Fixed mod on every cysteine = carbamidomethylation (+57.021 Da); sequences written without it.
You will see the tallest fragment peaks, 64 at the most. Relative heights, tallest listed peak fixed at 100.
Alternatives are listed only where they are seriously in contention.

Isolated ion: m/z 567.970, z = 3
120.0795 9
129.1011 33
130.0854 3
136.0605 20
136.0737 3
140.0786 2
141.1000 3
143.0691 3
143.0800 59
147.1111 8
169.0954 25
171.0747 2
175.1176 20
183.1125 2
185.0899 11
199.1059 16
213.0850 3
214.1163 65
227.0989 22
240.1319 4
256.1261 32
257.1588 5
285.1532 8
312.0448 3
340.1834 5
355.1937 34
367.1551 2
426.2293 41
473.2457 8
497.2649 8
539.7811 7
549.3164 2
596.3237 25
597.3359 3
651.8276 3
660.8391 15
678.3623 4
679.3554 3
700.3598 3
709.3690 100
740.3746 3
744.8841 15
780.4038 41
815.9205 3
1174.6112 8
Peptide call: AAAAPELSALEEAFRR (very strong)
PTMs: none | Precursor neutral mass: 1700.888 Da | Termini: one end was not made by the enzyme
Matched peaks:
ion	m/z
immonium F	120.08
internal AP-CO	141.10
b2	143.08
internal AP	169.10
y1	175.12
internal PE-CO	199.11
b3	214.12
internal PE	227.10
internal AAP	240.13
a4	257.16
b4	285.15
internal PEL	340.18
y9++	539.78
y4	549.32
y10++	596.32
y11-H2O++	651.83
y11++	660.84
y5	678.36
y12-H2O++	700.36
y12++	709.37
y13++	744.88
y14++	780.40
y15++	815.92
y10-NH3	1174.61

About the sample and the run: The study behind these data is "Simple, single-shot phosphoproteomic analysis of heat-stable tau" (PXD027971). The study covers Macaca mulatta and Rattus norvegicus. Proteolysis was carried out with trypsin. The peptides were measured on Q Exactive.